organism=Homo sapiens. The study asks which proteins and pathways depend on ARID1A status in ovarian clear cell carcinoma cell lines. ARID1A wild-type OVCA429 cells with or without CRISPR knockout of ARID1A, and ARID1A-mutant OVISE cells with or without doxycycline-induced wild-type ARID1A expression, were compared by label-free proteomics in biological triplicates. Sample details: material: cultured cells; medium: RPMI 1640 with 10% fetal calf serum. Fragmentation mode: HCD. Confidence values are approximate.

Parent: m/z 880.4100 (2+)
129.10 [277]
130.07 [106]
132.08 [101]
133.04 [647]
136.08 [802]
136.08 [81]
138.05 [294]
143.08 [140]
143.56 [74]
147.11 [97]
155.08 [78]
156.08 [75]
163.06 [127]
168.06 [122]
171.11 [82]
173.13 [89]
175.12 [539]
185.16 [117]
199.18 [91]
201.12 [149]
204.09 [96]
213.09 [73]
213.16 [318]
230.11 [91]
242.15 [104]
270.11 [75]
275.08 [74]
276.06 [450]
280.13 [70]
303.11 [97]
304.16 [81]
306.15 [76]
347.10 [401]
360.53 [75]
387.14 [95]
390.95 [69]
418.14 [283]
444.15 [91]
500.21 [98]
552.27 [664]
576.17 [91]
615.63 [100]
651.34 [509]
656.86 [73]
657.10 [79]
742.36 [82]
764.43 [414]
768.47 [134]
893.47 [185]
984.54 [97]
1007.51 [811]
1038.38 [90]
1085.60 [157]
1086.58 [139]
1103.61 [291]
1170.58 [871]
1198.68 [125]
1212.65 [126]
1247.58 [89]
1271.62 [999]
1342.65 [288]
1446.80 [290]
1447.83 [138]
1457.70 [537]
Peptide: AAC[Carbamidomethyl]DATYNEIVTFER [fairly confident]
Calculated monoisotopic mass: 1758.7883 Da
Explained intensity: 66%
From protein: RNA-binding protein FXR1 (FXR1, P51114)
Protein's organism: Homo sapiens
Neutral mass: 1758.805 Da
Order taken from the database: T12-F13
Fragment assignments: imm. C(cam) 133.04, imm. Y 136.08, b2 143.08, int VT-CO 173.13, y1 175.12, int IV-CO 185.16, int VT 201.12, int IV 213.16, int C[Carbamidomethyl]D 276.06, b3 303.11, y2 304.16, int AC[Carbamidomethyl]D 347.10, b4 418.14, y4 552.27, y5 651.34, y6 764.43, y7 893.47, y8 1007.51, y9 1170.58, y10 1271.62, y11 1342.65, y12 1457.70